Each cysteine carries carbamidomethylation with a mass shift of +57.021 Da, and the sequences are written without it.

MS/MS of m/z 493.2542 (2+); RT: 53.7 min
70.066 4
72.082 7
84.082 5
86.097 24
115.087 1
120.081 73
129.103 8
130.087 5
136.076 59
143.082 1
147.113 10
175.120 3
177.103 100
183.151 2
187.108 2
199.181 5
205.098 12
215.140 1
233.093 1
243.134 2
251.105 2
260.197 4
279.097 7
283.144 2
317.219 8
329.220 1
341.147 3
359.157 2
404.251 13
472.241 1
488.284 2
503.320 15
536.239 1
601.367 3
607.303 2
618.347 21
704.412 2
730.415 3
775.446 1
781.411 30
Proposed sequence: GFYDVSGLK
Conf.: very high
Modifications: none
Molecular formula: C46H68N10O14
Calculated mass: 984.4916 Da
Precursor mass error: +2.2 ppm
Share of listed intensity explained: 91%
Stretches of unproven order: G1-F2
What each peak is:
70.066 4 unknown
72.082 7 immonium V
84.082 5 immonium K-NH3
86.097 24 immonium L/I
115.087 1 unknown
120.081 73 immonium F
129.103 8 y1-H2O
130.087 5 y1-NH3
136.076 59 immonium Y
143.082 1 unknown
147.113 10 y1
175.120 3 unknown
177.103 100 a2
183.151 2 unknown
187.108 2 VS internal
199.181 5 unknown
205.098 12 b2
215.140 1 unknown
233.093 1 unknown
243.134 2 unknown
251.105 2 YD-CO internal
260.197 4 y2
279.097 7 YD internal
283.144 2 unknown
317.219 8 y3
329.220 1 unknown
341.147 3 unknown
359.157 2 DVSG internal
404.251 13 y4
472.241 1 unknown
488.284 2 unknown
503.320 15 y5
536.239 1 unknown
601.367 3 unknown
607.303 2 unknown
618.347 21 y6
704.412 2 unknown
730.415 3 unknown
775.446 1 unknown
781.411 30 y7

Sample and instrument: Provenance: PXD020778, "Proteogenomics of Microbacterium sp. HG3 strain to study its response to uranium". The specimen is from Microbacterium sp. Sample conditions: strain: HG3. Cleavage enzyme: trypsin. These spectra were measured on Q Exactive HF.